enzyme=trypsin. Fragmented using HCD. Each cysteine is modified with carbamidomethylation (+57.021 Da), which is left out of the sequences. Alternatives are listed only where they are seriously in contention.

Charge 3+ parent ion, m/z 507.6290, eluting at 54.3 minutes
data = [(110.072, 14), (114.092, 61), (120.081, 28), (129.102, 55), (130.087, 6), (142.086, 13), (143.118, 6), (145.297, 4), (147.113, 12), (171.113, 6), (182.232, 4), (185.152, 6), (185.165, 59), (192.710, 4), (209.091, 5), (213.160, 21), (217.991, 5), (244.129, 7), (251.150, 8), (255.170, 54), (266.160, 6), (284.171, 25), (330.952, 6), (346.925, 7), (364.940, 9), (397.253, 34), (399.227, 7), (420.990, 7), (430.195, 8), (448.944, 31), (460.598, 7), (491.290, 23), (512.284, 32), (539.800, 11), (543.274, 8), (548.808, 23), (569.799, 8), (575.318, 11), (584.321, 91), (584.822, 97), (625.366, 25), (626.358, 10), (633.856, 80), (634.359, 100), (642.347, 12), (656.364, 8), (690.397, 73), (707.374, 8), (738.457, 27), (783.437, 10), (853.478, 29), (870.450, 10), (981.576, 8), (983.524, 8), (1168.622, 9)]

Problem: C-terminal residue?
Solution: Lysine [K].

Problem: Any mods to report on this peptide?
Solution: Yep: acetylation on the N-terminus.

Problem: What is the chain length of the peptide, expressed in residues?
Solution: The peptide has 13 residues.

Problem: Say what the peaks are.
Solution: 147.113 is y1, 284.171 is y2, 397.253 is y3, 512.284 is y4, 625.366 is y5, 738.457 is y6, 853.478 is y7, 981.576 is y8, 491.290 is y8^2, 548.808 is y9^2, 584.321 is y10^2, 633.856 is y11^2, 690.397 is y12^2, 460.598 is y12^3, 142.086 is b1, 255.170 is b2, 129.102 is y1-18, 130.087 is y1-17, 266.160 is y2-18, 539.800 is y9-18^2, 575.318 is y10-18^2, 114.092 is a1, 143.118 is VA-28 internal, 171.113 is VA internal, 185.165 is LV-28 internal, 213.160 is LV internal, 244.129 is DK internal, 251.150 is LH internal, 399.227 is LVAD internal, 430.195 is ADKD internal, 110.072 is imm H, 584.822 is y10^2 isotope, 634.359 is y11^2 isotope

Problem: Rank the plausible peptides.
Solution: (+42.01)-VLVADKDLLDLHK - 99%